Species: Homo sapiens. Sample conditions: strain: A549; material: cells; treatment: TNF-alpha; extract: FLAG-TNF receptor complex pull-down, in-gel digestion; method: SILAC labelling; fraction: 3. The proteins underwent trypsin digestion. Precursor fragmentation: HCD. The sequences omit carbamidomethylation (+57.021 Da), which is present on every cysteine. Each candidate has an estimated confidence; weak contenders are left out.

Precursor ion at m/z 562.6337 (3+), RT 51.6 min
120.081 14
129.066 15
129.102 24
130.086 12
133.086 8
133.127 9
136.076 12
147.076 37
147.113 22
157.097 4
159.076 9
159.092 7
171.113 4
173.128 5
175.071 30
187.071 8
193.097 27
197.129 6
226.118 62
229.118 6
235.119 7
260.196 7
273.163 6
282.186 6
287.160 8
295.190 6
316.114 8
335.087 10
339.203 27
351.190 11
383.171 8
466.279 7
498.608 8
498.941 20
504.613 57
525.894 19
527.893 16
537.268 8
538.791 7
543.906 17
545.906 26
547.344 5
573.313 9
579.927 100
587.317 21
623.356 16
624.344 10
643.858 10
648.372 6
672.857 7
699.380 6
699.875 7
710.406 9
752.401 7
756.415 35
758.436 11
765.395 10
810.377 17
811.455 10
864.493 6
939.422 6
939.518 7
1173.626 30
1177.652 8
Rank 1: SSPQIPHQTYSSILK
Confidence: 0.99
From protein: Mitogen-activated protein kinase 6 (MAPK6, Q16659) | Protein's organism: Homo sapiens | Observed mass: 1684.879 Da | Stretches of unproven order: P3-Q4, S11-I13
Peak labels: {"129.10": "y1-H2O", "130.09": "y1-NH3", "136.08": "imm(Y)", "147.08": "a2", "147.11": "y1", "175.07": "b2", "260.20": "y2", "339.20": "internal PQI", "504.61": "y13^3", "538.79": "y9^2", "547.34": "y5", "573.31": "internal PQIPH", "587.32": "y10^2", "643.86": "y11^2", "699.38": "y12-NH3^2", "710.41": "y6", "756.42": "y13^2", "811.46": "y7", "939.52": "y8", "1173.63": "y10"}